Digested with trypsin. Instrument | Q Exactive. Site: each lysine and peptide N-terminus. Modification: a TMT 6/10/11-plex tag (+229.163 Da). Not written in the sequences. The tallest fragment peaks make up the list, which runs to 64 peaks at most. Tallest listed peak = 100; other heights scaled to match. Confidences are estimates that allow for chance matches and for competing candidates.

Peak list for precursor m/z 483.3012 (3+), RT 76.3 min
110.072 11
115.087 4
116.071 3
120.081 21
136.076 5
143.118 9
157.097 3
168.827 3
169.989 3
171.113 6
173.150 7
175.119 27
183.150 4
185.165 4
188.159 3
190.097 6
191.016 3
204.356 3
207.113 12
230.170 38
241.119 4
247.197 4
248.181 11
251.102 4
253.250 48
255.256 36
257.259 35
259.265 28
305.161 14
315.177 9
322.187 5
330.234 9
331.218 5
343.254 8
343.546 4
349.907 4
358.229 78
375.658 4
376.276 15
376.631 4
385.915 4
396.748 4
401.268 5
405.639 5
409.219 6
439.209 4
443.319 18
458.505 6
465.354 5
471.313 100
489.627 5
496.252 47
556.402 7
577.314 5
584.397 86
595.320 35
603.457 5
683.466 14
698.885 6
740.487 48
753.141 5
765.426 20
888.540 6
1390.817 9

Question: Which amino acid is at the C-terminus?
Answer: R, arginine.

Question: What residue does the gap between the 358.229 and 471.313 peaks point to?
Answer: The peaks are 113.084 apart, matching leucine or isoleucine (L/I) with residue mass 113.084.

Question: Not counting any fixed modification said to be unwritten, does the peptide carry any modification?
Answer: No, there is none to report.

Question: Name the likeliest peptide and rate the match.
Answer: QLLVGLVSSFR (prob. 99%)

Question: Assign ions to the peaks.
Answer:
120.081,imm F
143.118,int(GL-CO)
157.097,int(VG)
171.113,int(GL)
175.119,y1+
230.170,tag ion
305.161,y2-NH3+
322.187,y2+
330.234,a1+
358.229,b1+
409.219,y3+
443.319,a2+
471.313,b2+
496.252,y4+
556.402,a3+
577.314,y5-H2O+
584.397,b3+
595.320,y5+
683.466,b4+
740.487,b5+
765.426,y7+

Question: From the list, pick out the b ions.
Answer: b1, b2, b3, b4 and b5.

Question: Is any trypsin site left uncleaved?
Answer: None present.

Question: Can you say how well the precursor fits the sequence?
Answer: +3.9 ppm, based on a calculated m/z of 483.2993.